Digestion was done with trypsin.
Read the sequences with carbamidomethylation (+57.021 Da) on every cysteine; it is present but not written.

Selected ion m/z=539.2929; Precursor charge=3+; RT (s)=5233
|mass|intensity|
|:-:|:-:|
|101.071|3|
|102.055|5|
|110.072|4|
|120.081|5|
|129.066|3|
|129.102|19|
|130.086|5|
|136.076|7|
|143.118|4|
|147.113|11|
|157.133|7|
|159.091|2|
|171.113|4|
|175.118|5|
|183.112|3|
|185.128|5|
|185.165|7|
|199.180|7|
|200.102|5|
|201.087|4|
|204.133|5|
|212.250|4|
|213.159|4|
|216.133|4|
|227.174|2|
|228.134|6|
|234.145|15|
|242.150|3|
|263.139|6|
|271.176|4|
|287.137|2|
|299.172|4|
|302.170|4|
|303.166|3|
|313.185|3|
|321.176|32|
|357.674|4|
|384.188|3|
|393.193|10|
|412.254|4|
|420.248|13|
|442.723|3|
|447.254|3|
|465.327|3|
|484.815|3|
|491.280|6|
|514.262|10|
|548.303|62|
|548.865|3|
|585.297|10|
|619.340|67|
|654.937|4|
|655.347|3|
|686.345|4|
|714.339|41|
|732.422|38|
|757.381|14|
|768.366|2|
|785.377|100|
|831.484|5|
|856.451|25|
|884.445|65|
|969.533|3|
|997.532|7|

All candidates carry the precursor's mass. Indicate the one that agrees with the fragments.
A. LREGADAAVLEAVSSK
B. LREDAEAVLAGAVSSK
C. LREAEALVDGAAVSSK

LREDAEAVLAGAVSSK, choice B. b and y ions with a match: 5 for A, 18 for B and 7 for C.

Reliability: 0.99
Annotated peaks:
mz,ion
101.071,int AG-CO
102.055,Imm-E
129.066,int AG
129.102,y1-H2O
130.086,y1-NH3
143.118,int AV-CO
147.113,y1
157.133,int LA-CO
171.113,int AV
185.128,int LA
185.165,int VL-CO
200.102,int AGA
201.087,int AE
213.159,int VL
216.133,y2-H2O
228.134,int GAV
234.145,y2
242.150,int LAG
299.172,int AGAV
303.166,y3-H2O
313.185,int LAGA
321.176,y3
357.674,b6++
384.188,b7-H2O++
393.193,b7++
420.248,y4
442.723,b8++
491.280,y5
514.262,b4
548.303,y6
585.297,b5
619.340,y7
686.345,a6
714.339,b6
732.422,y8
757.381,a7
785.377,b7
831.484,y9
856.451,a8
884.445,b8
969.533,a9
997.532,b9